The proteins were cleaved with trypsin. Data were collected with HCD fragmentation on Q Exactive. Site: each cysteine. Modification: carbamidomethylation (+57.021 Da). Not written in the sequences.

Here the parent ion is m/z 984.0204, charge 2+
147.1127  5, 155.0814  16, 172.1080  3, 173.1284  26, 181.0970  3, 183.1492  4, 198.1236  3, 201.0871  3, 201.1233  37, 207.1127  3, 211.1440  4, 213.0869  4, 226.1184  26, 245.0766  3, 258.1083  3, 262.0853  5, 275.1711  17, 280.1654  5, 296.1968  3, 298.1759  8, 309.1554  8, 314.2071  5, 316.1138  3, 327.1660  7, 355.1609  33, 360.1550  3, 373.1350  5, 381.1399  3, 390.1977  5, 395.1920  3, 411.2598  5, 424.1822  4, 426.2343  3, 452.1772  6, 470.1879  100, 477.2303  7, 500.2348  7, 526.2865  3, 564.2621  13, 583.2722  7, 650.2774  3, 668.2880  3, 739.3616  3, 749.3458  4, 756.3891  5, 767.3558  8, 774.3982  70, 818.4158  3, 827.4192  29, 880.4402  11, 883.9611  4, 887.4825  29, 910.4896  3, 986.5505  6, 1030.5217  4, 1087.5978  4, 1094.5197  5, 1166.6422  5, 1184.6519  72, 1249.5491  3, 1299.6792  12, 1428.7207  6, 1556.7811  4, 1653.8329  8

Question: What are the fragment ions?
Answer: y1 +K (147.1127); y3 +GA (275.1711); y4 +D (390.1977); y5 +S (477.2303); y6 +S (564.2621); y8 +PL (774.3982); y9 +L (887.4825); y10 +V (986.5505); y11 +T (1087.5978); y12 +P (1184.6519); y13 +D (1299.6792); y14 +E (1428.7207); y16 +GA (1556.7811); y17 +P (1653.8329); y17²⁺ (827.4192); y18²⁺ +L (883.9611); b2 +SL (201.1233); b3 +L (314.2071); b4 +P (411.2598); b9 (880.4402); y8-H2O (756.3891); y12-H2O (1166.6422); y17-H2O²⁺ (818.4158); b3-H2O (296.1968); a2 (173.1284); internal PG (155.0814); internal LP-CO (183.1492); internal AE (201.0871); internal LP (211.1440); internal DP (213.0869); internal PGA (226.1184); internal ED (245.0766); internal GAE (258.1083); internal PTV-H2O (280.1654); internal PTV (298.1759); internal AED (316.1138); internal PGAE (355.1609); internal GAED (373.1350); internal PGAED (470.1879); internal PLSSD (500.2348)

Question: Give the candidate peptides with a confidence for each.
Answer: SLLPGAEDPTVLPLSSDGAK [99%]

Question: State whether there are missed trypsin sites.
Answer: No missed cleavages.

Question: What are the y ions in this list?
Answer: y1, y3, y4, y5, y6, y8, y9, y10, y11, y12, y13, y14, y16, y17 and y18.

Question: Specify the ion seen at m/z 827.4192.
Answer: The annotation at m/z 827.4192 is y17²⁺, which stands for the last 17 residues (PGAEDPTVLPLSSDGAK), charge 2+.